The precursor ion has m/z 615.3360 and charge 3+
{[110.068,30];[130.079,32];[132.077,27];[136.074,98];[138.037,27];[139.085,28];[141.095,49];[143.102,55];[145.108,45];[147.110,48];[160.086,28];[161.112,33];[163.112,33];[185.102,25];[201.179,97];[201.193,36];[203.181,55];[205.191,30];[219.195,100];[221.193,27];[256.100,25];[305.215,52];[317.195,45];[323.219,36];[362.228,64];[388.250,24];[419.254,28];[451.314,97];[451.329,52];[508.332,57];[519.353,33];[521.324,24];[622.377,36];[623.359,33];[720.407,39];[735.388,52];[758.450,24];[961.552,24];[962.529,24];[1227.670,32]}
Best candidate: (itraq8)-TLAVSANYPDGK(itraq8)
Est. probability: 99%
Monoisotopic mass: 1843.0301 Da | Precursor error: -23.8 ppm | Explained intensity: 22% | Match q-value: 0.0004 | Species: Arachis hypogaea | Precursor neutral mass: 1842.986 Da
Peaks accounted for: 136.07 [Y immonium], 451.31 [y1], 508.33 [y2], 623.36 [y3], 720.41 [y4], 758.45 [b5-H2O], 961.55 [b7]

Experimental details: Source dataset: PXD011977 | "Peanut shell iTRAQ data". Biological source: Arachis hypogaea. The sample: run type: fraction series; material: shell; extract: high-pH reversed-phase peptide fraction; itraq channels: mixed treatment conditions. Proteins were digested with trypsin. Tandem mass spectra were obtained on TripleTOF 5600.